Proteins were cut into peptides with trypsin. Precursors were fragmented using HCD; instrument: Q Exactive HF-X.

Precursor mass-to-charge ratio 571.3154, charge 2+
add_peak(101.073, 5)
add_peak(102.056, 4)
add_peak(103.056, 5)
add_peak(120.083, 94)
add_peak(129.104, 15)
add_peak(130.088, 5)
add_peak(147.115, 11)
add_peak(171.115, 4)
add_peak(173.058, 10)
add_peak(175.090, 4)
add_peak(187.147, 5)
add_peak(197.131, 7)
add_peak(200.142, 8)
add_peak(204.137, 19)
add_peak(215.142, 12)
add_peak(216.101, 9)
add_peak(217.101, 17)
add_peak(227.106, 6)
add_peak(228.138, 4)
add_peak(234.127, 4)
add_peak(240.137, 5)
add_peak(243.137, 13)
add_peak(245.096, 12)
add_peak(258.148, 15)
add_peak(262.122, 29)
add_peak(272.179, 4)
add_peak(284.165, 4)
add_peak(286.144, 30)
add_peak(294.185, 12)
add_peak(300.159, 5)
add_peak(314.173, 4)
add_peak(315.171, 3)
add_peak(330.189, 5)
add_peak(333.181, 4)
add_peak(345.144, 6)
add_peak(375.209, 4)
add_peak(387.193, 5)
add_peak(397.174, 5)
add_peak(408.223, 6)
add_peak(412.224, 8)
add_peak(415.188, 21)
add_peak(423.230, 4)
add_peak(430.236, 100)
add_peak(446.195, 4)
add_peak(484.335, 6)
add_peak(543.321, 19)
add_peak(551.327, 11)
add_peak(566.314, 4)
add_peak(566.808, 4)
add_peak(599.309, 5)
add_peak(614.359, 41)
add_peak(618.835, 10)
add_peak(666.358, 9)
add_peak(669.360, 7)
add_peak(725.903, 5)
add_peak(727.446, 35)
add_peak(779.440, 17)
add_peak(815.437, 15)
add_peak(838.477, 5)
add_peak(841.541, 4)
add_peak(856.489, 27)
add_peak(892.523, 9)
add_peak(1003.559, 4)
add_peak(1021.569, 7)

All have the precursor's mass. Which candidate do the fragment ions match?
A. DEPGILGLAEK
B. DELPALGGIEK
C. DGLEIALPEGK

C
How many b and y ions match? 1 for A, 1 for B and 12 for C.

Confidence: very strong, 99%
Ion assignments: [(102.056, "Imm-E"), (129.104, "y1-H2O+"), (130.088, "y1-NH3+"), (147.115, "y1+"), (171.115, "int GL"), (173.058, "b2+"), (204.137, "y2+"), (215.142, "int LE-CO"), (227.106, "int PE"), (243.137, "int LE"), (258.148, "a3+"), (286.144, "b3+"), (300.159, "int GLE"), (314.173, "int EIA"), (315.171, "y3-H2O+"), (333.181, "y3+"), (387.193, "a4+"), (397.174, "b4-H2O+"), (412.224, "y4-H2O+"), (415.188, "b4+"), (430.236, "y4+"), (543.321, "y5+"), (599.309, "b6+"), (614.359, "y6+"), (727.446, "y7+"), (838.477, "y8-H2O+"), (856.489, "y8+")]